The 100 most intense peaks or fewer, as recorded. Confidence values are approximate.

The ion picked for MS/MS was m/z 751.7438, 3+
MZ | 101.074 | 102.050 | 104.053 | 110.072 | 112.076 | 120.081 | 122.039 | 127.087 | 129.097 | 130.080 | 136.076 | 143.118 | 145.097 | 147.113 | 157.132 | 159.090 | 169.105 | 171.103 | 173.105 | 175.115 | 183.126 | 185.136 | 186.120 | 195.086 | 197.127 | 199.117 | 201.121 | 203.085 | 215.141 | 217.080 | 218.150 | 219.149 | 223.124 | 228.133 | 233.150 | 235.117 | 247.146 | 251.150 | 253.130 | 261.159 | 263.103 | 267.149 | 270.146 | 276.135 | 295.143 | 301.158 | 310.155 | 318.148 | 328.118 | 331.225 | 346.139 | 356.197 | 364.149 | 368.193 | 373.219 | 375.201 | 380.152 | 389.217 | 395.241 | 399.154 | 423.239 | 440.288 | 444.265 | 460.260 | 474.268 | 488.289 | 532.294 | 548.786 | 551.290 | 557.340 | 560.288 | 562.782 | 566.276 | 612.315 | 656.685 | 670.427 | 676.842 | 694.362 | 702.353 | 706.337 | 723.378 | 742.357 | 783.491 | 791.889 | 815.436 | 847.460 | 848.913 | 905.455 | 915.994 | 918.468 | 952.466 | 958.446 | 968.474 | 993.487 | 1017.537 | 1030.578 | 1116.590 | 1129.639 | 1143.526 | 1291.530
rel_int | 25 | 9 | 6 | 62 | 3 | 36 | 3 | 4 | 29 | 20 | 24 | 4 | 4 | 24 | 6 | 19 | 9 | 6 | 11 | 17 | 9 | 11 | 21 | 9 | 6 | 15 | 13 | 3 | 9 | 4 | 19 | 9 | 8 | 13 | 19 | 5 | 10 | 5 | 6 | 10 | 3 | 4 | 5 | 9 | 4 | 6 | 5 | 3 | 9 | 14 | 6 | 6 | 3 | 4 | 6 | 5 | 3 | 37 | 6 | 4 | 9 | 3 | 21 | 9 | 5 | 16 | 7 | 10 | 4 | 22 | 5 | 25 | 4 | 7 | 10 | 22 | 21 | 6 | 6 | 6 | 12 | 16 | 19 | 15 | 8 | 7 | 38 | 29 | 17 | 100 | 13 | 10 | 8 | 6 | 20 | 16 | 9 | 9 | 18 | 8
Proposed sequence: TALHHAALN(deam)GHVEMVNLLLAK, probability 0.95
Mods: deamidation on N9
Elemental formula: C100H165N29O28S
Theoretical neutral mass: 2252.2100 Da
Precursor error: -0.2 ppm
Share of listed intensity explained: 30%
From protein: Serine/threonine-protein phosphatase 6 regulatory ankyrin repeat subunit B (ANKRD44, Q5F478)
Organism: Gallus gallus
Peak annotations:
- y1, 147.113
- y2, 218.150
- y9, 1030.578
- y16++, 847.460
- y17++, 915.994
- y18+++, 656.685
- b4, 423.239
- b5, 560.288
- b7, 702.353
- b8, 815.436
- b11++, 562.782
- b12++, 612.315
- b13++, 676.842
- b14++, 742.357
- b15++, 791.889
- b16++, 848.913
- b17++, 905.455
- y2-NH3, 201.121
- a2, 145.097
- a4, 395.241
- a5, 532.294
- int(VNLL), 440.288
- immonium M, 104.053
- immonium H, 110.072

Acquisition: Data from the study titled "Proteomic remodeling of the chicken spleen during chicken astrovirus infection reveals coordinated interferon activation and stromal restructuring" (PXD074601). Sample organism: Gallus gallus. Protease for the digest: trypsin. The instrument was Q Exactive.